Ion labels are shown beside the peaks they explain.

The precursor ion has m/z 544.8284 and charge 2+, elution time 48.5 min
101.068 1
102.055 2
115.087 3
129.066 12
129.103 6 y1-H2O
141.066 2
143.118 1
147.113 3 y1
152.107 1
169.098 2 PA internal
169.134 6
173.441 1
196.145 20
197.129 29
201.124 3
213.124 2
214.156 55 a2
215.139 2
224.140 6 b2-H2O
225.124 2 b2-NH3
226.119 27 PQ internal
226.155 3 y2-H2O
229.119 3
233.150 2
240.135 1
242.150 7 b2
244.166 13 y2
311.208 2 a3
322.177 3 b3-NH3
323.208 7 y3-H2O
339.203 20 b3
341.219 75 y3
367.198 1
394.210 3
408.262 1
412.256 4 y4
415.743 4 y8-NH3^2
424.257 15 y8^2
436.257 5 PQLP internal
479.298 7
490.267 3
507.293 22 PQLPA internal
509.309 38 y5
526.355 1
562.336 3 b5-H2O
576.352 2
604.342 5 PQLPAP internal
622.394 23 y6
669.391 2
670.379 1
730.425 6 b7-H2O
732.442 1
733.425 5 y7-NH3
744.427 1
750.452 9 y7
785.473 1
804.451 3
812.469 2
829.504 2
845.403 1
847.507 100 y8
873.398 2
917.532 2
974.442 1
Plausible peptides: {"QIPQLPAPPK": 0.99}
Chemical formula: C51H85N13O13
Monoisotopic mass: 1087.6390 Da
Mass error: +3.0 ppm
Intensity explained: 78%
From protein: MICOS complex subunit MIC13 (MICOS13, Q5XKP0)
Position in protein: 66-75
Species: Homo sapiens
Neutral mass: 1087.642 Da
Residues whose order the peaks leave open: Q1-I2

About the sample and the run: The sample derives from Homo sapiens. Digestion: none; peptides measured without protease treatment. The measurements were made on Orbitrap Fusion.